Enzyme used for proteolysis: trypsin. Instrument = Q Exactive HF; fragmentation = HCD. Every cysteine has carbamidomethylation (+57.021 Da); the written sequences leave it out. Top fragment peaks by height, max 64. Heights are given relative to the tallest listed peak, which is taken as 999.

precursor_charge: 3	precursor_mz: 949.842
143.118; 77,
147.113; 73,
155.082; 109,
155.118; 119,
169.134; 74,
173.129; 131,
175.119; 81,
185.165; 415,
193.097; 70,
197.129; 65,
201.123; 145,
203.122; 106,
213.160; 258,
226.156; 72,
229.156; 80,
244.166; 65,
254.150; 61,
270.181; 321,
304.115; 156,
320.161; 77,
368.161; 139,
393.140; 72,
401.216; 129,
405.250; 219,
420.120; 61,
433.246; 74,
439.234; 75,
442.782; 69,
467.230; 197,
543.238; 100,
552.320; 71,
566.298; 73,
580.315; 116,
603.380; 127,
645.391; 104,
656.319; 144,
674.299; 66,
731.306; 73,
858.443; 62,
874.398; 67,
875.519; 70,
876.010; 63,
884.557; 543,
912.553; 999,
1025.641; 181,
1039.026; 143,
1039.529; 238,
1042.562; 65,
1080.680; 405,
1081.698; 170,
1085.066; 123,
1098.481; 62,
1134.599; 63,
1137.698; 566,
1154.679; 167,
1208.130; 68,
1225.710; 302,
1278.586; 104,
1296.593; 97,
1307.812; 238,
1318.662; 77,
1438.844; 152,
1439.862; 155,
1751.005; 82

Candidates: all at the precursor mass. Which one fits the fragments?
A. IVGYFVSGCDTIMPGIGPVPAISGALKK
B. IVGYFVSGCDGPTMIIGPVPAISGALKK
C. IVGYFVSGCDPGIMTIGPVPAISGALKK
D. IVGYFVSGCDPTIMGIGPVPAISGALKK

IVGYFVSGCDPTIMGIGPVPAISGALKK, option D. The matched b and y ions number 16 for A, 15 for B, 15 for C and 18 for D.

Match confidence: confident
What each peak is: y1 +K = 147.113, y6 = 603.380, y9 +PAI = 884.557, y9(2+) = 442.782, y11 +PV = 1080.680, y12 +G = 1137.698, y14 +GI = 1307.812, y15 +M = 1438.844, y18(2+) +PTI = 875.519, y22(2+) = 1085.066, y23(2+) +V = 1134.599, y24(2+) +F = 1208.130, b2 +IV = 213.160, b3 +G = 270.181, b4 +Y = 433.246, b5 +F = 580.315, b10 = 1098.481, b12 +PT = 1296.593, y14-18(2+) = 645.391, b12-18 = 1278.586, a2 = 185.165, a4 = 405.250, a5 = 552.320, int GP = 155.082, int PV-28 = 169.134, int PV = 197.129, int GPV = 254.150, int VGY = 320.161, int GYF = 368.161, int SGCD = 420.120, int VGYF = 467.230
Probable second peptide in the scan: SIMNGGLAEIPGLSINLAK (2+, m/z 949.53): b2 = 201.123, y9 = 912.553, y10 = 1025.641, y11 = 1154.679, y12 = 1225.710